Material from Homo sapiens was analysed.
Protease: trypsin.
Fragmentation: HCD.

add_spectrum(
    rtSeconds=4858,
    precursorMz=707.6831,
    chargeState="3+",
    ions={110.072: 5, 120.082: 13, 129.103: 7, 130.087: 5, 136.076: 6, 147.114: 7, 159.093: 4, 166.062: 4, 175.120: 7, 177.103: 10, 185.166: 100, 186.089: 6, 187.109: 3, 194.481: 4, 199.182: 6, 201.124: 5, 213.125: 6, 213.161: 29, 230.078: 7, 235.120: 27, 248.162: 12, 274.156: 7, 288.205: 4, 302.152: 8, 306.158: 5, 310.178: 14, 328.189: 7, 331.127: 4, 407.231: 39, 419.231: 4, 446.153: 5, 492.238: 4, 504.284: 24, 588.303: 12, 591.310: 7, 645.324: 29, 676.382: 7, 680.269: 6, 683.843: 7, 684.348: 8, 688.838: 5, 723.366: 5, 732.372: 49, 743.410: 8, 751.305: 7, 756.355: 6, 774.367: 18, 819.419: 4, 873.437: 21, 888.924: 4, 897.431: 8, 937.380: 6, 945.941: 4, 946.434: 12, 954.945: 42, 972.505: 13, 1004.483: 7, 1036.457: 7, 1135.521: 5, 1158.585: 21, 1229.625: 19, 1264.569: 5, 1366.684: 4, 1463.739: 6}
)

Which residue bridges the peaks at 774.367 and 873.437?
They sit 99.070 apart, and that matches valine (V) (residue mass 99.068).

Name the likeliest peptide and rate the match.
LVDNTDPHAWVVQ(+0.98)GPGGETK, almost certain, 99%

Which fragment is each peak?
| m/z | ion |
|---|---|
| 185.166 | a2 |
| 732.372 | y14++ |
| 954.945 | y18++ |
| 213.161 | b2 |
| 645.324 | y7 |
| 235.120 | internal PH |
| 873.437 | y9 |
| 1158.585 | y11 |
| 1229.625 | y12 |
| 774.367 | y8 |
| 310.178 | b3-H2O |
| 972.505 | y10 |
| 248.162 | y2 |
| 946.434 | b9-NH3 |
| 588.303 | y6 |
| 684.348 | y13++ 13C |
| 897.431 | y17++ |
| 591.310 | internal PHAWV |
| 230.078 | internal DN |
| 683.843 | y13++ |
| 147.114 | y1 |
| 328.189 | b3 |
| 129.103 | y1-H2O |
| 1004.483 | y19++ |
| 1463.739 | y14 |
| 756.355 | y8-H2O |
| 723.366 | y14-H2O++ |
| 130.087 | y1-NH3 |
| 110.072 | imm. H |
| 306.158 | internal PHA |
| 446.153 | internal DNTD |
| 159.093 | imm. W |
| 492.238 | internal PHAW |
| 331.127 | internal DNT |
| 888.924 | y17-NH3++ |
| 1366.684 | y13 |
| 945.941 | y18-H2O++ |

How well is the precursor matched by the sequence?
Referenced to the computed m/z of 707.6798, the error is +4.7 ppm.